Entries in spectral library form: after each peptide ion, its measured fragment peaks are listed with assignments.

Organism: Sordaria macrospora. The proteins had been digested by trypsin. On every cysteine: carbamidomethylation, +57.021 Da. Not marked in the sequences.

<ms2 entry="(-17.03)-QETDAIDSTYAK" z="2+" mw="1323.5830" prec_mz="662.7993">
<mzs>120.079 126.441 129.065 129.102 130.086 136.076 147.113 157.134 189.087 195.077 196.633 199.071 200.139 213.087 217.082 218.149 219.150 241.081 242.111 247.143 254.150 286.104 288.119 304.115 314.134 324.120 336.154 342.129 350.130 355.197 367.161 381.213 393.140 399.190 411.151 413.132 429.161 439.145 449.164 457.158 464.178 464.246 467.177 482.260 500.200 510.181 520.202 528.194 538.217 569.293 577.263 595.268 641.278 666.310 684.321 779.389 797.406 798.397 868.444 965.419 976.484 983.466 1077.530 1078.533</mzs>
<intensities>0.12 0.01 0.01 0.05 0.04 0.05 0.12 0.01 0.04 0.02 0.04 0.02 0.02 0.03 0.24 0.19 0.07 0.14 0.01 0.03 0.02 0.07 0.17 0.02 0.02 0.09 0.02 0.14 0.01 0.06 0.05 0.16 0.09 0.02 0.10 0.01 0.02 0.32 0.06 0.75 0.03 0.01 0.02 0.07 0.02 0.07 0.02 0.27 0.04 0.23 0.02 0.04 0.02 0.04 1.00 0.02 0.62 0.02 0.27 0.01 0.02 0.12 0.03 0.03</intensities>
<ion>"" "" "" "y1-H2O" "y1-NH3" "immonium Y" "y1" "" "int(ST)" "" "" "int(TD-H2O)" "y2-H2O" "a2" "int(TD)" "y2" "" "b2" "" "" "" "int(DST-H2O)" "int(TDA)" "int(DST)" "a3" "b3-H2O" "int(TYA)" "b3" "" "" "" "y3" "" "" "" "" "a4" "b4-H2O" "" "b4" "" "y4-H2O" "int(DSTY)" "y4" "a5" "b5-H2O" "" "b5" "" "y5" "" "" "b6" "y6-H2O" "y6" "y7-H2O" "y7" "" "y8" "" "" "y9" "" ""</ion>
</ms2>
Confidence in the match: very strong, 99%

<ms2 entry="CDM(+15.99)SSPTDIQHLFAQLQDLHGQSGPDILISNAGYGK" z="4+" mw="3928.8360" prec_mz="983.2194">
<mzs>276.064 301.114 301.790 359.102 367.197 406.073 414.198 423.100 424.218 495.254 510.132 527.275 538.322 561.142 562.133 579.152 597.163 609.296 644.743 692.328 696.328 805.416 809.413 810.406 879.434 922.511 923.487 963.463 966.434 974.960 1035.571 1046.203 1067.528 1092.548 1106.552 1112.561 1141.248 1141.570 1148.053 1150.553 1164.571 1191.587 1192.099 1192.587 1219.586 1247.635 1254.634 1265.126 1265.649 1304.655 1325.671 1326.665 1390.688 1391.716 1438.765 1439.768 1576.820 1577.789 1713.834 1826.926 2642.342 3333.660 3507.715 3912.796</mzs>
<intensities>0.27 0.03 0.04 0.09 0.04 0.04 0.09 0.30 0.15 0.04 0.09 0.04 0.03 0.09 0.04 0.11 0.08 0.06 0.04 0.04 0.50 0.04 0.22 0.10 0.04 0.15 0.10 0.04 0.07 0.03 0.06 0.04 0.33 0.05 0.08 0.22 0.06 0.23 0.04 0.03 0.04 0.03 0.07 0.11 0.12 0.04 0.06 0.07 0.17 0.14 0.08 0.12 0.10 0.14 0.06 0.11 0.13 0.17 0.14 0.16 0.16 1.00 0.49 0.20</intensities>
<ion>"b2" "" "" "b3-CH4SO" "y3" "" "" "b3" "y4" "y5" "b4" "" "" "" "" "b5-H2O" "b5" "y6" "b11++" "" "y7" "" "y8" "" "" "y9" "" "" "" "" "y10" "" "" "" "" "" "" "" "" "" "" "y23++" "y23++ isotope" "" "" "" "" "y24++" "" "" "" "" "" "y14" "" "" "y16" "" "y17" "y18" "y25" "y31" "y33" ""</ion>
</ms2>
Confidence in the match: very strong, 99%

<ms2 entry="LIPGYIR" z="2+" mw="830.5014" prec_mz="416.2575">
<mzs>60.045 70.066 72.081 84.081 86.097 110.071 120.081 126.501 127.087 129.103 136.076 155.081 157.134 175.119 183.149 198.677 199.180 219.149 227.175 271.177 288.202 293.193 303.173 318.145 339.202 403.233 431.226 451.265 508.288 584.375 585.378 587.335 588.307 605.339</mzs>
<intensities>0.01 0.49 0.07 0.01 0.77 0.02 0.10 0.01 0.02 0.04 0.03 0.07 0.01 0.13 0.01 0.02 0.69 0.07 0.12 0.02 0.03 0.01 1.00 0.07 0.01 0.02 0.01 0.08 0.44 0.02 0.03 0.01 0.03 0.72</intensities>
<ion>"" "immonium P" "" "" "immonium L/I" "" "" "" "int(PG-CO)" "" "immonium Y" "int(PG)" "" "y1" "" "" "a2" "" "b2" "y2-NH3" "y2" "" "y5++" "int(PGY)" "" "" "int(IPGY)" "y3" "y4" "" "" "" "y5-NH3" "y5"</ion>
</ms2>
Confidence in the match: very strong, 99%

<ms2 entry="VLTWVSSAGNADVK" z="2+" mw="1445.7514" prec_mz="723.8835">
<mzs>126.490 129.066 129.102 130.086 132.081 147.112 159.091 185.165 187.087 213.160 215.139 242.129 243.109 246.181 258.161 259.122 260.139 270.122 286.155 288.134 296.197 301.789 314.207 358.133 361.207 365.220 368.254 369.192 383.207 387.202 401.222 429.170 432.247 454.281 468.263 471.178 472.292 481.256 482.275 486.272 500.286 516.204 546.288 553.346 570.253 571.362 581.343 603.230 603.319 674.345 685.277 685.392 702.305 707.430 743.361 761.377 830.397 848.409 929.469 941.418 947.474 1133.561 1216.562 1234.606</mzs>
<intensities>0.01 0.03 0.05 0.02 0.03 0.06 0.18 0.31 0.04 0.28 0.03 0.01 0.01 0.11 0.06 0.04 0.19 0.03 0.05 0.32 0.13 0.02 0.18 0.03 0.05 0.01 0.01 0.02 0.04 0.11 0.02 0.02 0.05 0.07 0.01 0.01 0.07 0.02 0.15 0.03 0.06 0.01 0.02 0.01 0.01 0.01 0.04 0.04 0.15 0.16 0.01 0.01 0.07 0.02 0.01 0.23 0.07 1.00 0.02 0.01 0.71 0.24 0.01 0.19</intensities>
<ion>"" "int(AG)" "y1-H2O" "y1-NH3" "" "y1" "immonium W" "a2" "" "b2" "int(LT)" "" "int(AGN)" "y2" "int(WV-CO)" "" "int(TW-CO)" "int(TW-H2O)" "int(WV)" "int(TW)" "b3-H2O" "" "b3" "int(GNAD)" "y3" "" "" "int(TWV-H2O)" "" "int(TWV)" "" "" "y4" "" "" "" "a4" "" "b4-H2O" "" "b4" "" "y5" "" "" "" "b5-H2O" "" "" "y7" "" "" "" "" "y8-H2O" "y8" "y9-H2O" "y9" "y10-H2O" "" "y10" "y11" "" "y12"</ion>
</ms2>
Confidence in the match: very strong, 99%